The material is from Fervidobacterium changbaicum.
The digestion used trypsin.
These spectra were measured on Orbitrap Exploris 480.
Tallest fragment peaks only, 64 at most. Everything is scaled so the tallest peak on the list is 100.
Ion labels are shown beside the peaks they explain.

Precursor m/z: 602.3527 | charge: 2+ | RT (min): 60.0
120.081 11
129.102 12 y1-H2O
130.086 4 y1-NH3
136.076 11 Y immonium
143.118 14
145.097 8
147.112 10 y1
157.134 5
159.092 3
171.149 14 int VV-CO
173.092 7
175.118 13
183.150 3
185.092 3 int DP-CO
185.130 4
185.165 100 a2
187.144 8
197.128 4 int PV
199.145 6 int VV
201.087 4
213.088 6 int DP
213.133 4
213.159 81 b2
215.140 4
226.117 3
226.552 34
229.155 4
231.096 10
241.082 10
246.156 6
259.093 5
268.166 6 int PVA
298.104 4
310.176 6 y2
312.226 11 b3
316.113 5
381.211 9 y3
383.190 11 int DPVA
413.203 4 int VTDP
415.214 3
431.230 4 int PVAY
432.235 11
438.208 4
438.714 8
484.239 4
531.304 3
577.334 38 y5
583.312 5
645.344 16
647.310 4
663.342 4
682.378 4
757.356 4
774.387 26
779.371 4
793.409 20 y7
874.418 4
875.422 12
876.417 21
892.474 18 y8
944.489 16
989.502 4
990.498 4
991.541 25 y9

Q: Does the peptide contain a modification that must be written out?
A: The answer is no.

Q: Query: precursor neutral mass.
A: Evaluating 2 × (m/z − 1.00728) gives 1202.691 Da.

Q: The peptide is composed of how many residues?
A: 11 residues long.

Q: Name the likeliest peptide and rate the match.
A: VIVVTDPVAYK
Conf.: very high
Further peaks fit a co-eluting peptide: EEGIENVWAR (2+), giving 175.118 y1, 246.156 y2, 259.093 b2, 316.113 b3, 432.235 y3, 531.304 y4, 645.344 y5, 774.387 y6, 944.489 y8